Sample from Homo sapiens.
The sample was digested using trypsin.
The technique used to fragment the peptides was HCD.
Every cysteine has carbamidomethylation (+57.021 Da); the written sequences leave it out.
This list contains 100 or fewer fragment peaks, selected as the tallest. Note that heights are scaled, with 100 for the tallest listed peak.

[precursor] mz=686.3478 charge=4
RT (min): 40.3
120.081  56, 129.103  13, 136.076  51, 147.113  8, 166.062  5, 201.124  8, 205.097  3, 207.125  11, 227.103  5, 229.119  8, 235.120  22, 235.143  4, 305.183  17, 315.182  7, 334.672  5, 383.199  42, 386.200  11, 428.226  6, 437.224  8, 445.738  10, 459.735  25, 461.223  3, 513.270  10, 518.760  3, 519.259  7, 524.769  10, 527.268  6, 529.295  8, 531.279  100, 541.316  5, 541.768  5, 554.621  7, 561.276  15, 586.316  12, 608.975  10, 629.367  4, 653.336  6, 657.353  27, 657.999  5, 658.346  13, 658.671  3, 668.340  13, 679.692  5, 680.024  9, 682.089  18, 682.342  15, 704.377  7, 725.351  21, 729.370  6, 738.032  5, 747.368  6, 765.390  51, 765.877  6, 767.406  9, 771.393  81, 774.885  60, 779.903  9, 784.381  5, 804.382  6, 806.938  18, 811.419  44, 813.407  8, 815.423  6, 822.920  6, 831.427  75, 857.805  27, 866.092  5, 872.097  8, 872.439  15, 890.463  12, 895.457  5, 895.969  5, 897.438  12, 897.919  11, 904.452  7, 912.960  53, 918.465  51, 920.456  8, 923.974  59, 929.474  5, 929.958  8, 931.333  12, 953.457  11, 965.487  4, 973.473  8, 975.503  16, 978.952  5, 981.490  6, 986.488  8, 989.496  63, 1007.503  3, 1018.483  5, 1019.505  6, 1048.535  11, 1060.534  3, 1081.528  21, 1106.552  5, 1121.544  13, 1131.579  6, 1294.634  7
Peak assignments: 147.113 is y1, 305.183 is y3, 531.279 is y5, 668.340 is y6, 334.672 is y6²⁺, 765.390 is y7, 383.199 is y7²⁺, 953.457 is y9, 1121.544 is y11, 561.276 is y11²⁺, 725.351 is y14²⁺, 774.885 is y15²⁺, 831.427 is y16²⁺, 554.621 is y16³⁺, 912.960 is y17²⁺, 608.975 is y17³⁺, 986.488 is y18²⁺, 657.999 is y18³⁺, 529.295 is b5, 586.316 is b6, 657.353 is b7, 771.393 is b8, 386.200 is b8²⁺, 918.465 is b9, 459.735 is b9²⁺, 1081.528 is b10, 811.419 is b15²⁺, 895.457 is b17²⁺, 923.974 is b18²⁺, 989.496 is b19²⁺, 1106.552 is b21²⁺, 738.032 is b21³⁺, 813.407 is b23³⁺, 866.092 is b25³⁺, 129.103 is y1-H2O, 513.270 is y5-H2O, 765.877 is y15-H2O²⁺, 822.920 is y16-NH3²⁺, 904.452 is y17-NH3²⁺, 682.089 is precursor-NH3⁴⁺, 207.125 is internal PH-CO, 227.103 is internal PE, 235.120 is internal PH, 428.226 is internal VGRD, 120.081 is imm F, 136.076 is imm Y, 682.342 is precursor-NH3⁴⁺ iso1
Rank 1: ARMVAGANFYIVGRDPAGMPHPETGK (prob. 99%)
Mods: none
Elemental formula: C120H188N36O34S2
Monoisotopic mass: 2741.3530 Da
Precursor error: +3.3 ppm
Bonds covered: 16 of 25
Observed mass: 2741.362 Da
Order taken from the database: A1-A5, G13-D15, P16-A17, P22-E23, T24-G25